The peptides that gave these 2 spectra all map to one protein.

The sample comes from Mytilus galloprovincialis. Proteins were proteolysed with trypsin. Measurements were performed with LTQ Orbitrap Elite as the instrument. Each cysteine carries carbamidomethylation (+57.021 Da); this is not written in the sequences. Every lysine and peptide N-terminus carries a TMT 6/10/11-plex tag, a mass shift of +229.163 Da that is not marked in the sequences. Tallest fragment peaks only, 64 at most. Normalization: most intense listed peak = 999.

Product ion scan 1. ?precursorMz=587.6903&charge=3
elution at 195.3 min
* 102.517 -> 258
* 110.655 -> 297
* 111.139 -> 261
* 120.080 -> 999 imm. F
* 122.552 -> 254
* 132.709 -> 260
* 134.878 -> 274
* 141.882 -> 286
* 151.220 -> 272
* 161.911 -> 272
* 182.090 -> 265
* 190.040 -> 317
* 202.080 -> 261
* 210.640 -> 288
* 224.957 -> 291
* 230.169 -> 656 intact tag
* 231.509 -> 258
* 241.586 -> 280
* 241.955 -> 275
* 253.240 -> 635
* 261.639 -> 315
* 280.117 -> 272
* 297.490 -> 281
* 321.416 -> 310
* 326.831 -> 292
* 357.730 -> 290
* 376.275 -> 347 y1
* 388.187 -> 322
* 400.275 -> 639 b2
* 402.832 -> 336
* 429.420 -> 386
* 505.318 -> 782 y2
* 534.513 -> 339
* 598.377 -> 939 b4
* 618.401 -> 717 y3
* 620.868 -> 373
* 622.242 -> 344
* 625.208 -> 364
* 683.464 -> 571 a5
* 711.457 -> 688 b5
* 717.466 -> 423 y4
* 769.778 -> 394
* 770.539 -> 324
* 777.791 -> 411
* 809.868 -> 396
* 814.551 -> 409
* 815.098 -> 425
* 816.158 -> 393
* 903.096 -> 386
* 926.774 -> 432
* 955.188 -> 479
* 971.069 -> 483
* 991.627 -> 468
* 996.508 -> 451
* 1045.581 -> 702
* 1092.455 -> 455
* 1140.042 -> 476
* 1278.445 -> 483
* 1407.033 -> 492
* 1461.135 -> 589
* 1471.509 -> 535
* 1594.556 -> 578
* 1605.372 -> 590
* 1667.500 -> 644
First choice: GIPTIFGEVLEK 0.99

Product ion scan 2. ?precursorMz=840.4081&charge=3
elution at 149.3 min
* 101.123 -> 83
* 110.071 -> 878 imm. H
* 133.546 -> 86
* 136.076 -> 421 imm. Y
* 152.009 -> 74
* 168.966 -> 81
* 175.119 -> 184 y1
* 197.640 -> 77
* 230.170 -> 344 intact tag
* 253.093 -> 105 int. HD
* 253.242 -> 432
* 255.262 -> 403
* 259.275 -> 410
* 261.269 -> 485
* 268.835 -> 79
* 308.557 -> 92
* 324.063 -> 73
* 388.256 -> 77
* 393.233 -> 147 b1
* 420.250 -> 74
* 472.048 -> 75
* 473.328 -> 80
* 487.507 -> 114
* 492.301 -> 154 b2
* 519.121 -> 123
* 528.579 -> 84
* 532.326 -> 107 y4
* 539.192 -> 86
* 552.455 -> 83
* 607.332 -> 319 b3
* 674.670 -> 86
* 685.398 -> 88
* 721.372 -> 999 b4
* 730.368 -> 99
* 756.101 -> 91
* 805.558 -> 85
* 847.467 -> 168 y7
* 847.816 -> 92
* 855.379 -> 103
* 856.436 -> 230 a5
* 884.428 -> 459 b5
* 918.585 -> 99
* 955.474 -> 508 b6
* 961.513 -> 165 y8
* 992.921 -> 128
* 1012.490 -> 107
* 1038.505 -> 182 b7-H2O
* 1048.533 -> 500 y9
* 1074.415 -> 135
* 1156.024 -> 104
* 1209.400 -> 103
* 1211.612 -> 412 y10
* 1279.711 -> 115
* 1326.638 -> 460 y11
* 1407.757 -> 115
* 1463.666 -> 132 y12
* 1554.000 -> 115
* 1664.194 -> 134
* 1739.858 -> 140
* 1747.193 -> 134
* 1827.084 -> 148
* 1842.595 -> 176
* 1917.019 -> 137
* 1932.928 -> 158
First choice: YVDNYATHDYSNSVELLMR 0.99

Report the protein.
VWFA domain-containing protein (MGAL_10B079265, A0A8B6FVB6).

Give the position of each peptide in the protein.
GIPTIFGEVLEK (10-21), YVDNYATHDYSNSVELLMR (832-850).

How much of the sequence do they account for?
31 of 1072 residues, which is 3%.